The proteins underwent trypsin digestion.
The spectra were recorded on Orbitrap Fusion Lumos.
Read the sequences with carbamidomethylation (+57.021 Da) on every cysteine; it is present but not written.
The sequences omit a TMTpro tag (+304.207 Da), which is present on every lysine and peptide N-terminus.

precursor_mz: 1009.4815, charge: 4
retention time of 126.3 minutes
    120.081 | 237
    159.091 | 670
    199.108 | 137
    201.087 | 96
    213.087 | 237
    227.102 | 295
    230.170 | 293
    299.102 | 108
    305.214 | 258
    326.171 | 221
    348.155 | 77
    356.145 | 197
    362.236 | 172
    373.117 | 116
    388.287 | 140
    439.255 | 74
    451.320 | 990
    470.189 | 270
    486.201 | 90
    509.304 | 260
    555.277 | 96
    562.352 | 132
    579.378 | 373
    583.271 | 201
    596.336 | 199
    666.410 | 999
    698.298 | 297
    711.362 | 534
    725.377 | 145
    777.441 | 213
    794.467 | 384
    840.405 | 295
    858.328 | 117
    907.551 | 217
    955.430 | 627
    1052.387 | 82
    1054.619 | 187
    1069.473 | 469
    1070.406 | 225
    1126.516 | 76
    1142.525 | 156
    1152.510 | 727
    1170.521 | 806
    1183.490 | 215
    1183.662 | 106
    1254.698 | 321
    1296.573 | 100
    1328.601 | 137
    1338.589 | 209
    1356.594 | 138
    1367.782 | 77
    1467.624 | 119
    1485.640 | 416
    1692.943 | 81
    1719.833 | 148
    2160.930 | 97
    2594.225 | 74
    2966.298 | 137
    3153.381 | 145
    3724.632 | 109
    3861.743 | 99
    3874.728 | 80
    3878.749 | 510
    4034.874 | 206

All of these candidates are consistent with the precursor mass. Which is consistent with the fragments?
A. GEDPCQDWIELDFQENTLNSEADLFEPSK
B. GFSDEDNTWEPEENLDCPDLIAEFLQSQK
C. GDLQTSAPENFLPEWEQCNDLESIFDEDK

Choose B, GFSDEDNTWEPEENLDCPDLIAEFLQSQK. Matched ions (b and y): 2 for A, 20 for B and 2 for C.

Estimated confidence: 0.99
Ions assigned:
imm. F 120.081
imm. W 159.091
int(EP-CO) 199.108
int(AE) 201.087
int(PD) 213.087
int(EP) 227.102
cleaved tag 305.214
int(PDL) 326.171
int(AEF) 348.155
int(EPE) 356.145
b1+ 362.236
int(DCP) 373.117
int(PDLI) 439.255
y1+ 451.320
int(PEEN) 470.189
int(LDCP) 486.201
b2+ 509.304
y2-NH3+ 562.352
y2+ 579.378
int(PEENL) 583.271
b3+ 596.336
y3+ 666.410
int(PEENLD) 698.298
b4+ 711.362
y4-NH3+ 777.441
y4+ 794.467
b5+ 840.405
y5+ 907.551
b6+ 955.430
y6+ 1054.619
b7+ 1069.473
a8+ 1142.525
b8-H2O+ 1152.510
b8+ 1170.521
y7+ 1183.662
y8+ 1254.698
a9+ 1328.601
b9-H2O+ 1338.589
b9+ 1356.594
y9+ 1367.782
b10-H2O+ 1467.624
b10+ 1485.640
y12+ 1692.943